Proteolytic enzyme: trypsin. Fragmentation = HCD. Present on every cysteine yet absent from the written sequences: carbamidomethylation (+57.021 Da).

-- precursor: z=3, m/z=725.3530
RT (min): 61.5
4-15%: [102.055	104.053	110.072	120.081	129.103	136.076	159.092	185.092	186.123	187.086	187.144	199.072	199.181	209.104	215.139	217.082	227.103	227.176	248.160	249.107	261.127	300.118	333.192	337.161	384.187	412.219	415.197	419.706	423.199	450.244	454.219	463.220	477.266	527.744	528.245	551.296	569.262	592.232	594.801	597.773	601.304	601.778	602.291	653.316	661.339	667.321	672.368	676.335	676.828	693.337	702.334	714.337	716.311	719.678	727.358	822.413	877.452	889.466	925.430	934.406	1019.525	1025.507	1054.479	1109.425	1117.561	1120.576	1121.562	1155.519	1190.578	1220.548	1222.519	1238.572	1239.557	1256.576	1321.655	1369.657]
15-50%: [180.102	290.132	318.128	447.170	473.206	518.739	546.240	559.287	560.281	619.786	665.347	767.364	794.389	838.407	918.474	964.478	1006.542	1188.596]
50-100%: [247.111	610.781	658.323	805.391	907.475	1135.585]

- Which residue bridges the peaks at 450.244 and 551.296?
  The step is 101.052; threonine (T) has residue mass 101.048 and matches it.

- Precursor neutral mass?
  Applying (m/z − 1.00728) × 3 yields 2173.037 Da.

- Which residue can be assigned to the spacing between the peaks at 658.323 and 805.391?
  Spacing 147.068 -> phenylalanine (F), residue mass 147.068.

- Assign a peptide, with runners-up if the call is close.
  AHGALTSEASETTLFGKPEPM
Probability correct: 0.99
Could also be: none in contention

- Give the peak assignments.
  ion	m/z
imm(E)	102.055
imm(M)	104.053
imm(H)	110.072
imm(F)	120.081
GK internal	186.123
LT-CO internal	187.144
SE-H2O internal	199.072
b2	209.104
LT internal	215.139
SE internal	217.082
PE internal	227.103
y2	247.111
TSE-H2O internal	300.118
TSE internal	318.128
FGK internal	333.192
b4	337.161
b8++	384.187
GKPE internal	412.219
b9++	419.706
b5	450.244
b10-H2O++	454.219
b10++	463.220
y4	473.206
b11-H2O++	518.739
b11++	527.744
b11++ isotope	528.245
b6	551.296
b12-H2O++	569.262
y5	601.304
b13-H2O++	619.786
y6	658.323
b14-H2O++	676.335
precursor-NH3+++	719.678
b8	767.364
y7	805.391
b9	838.407
y8	918.474
b10	925.430
b19++	964.478
y9	1019.525
b11	1054.479
y10	1120.576
b12	1155.519
b13-H2O	1238.572
b13	1256.576
b14	1369.657

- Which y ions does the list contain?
  y2, y4, y5, y6, y7, y8, y9 and y10.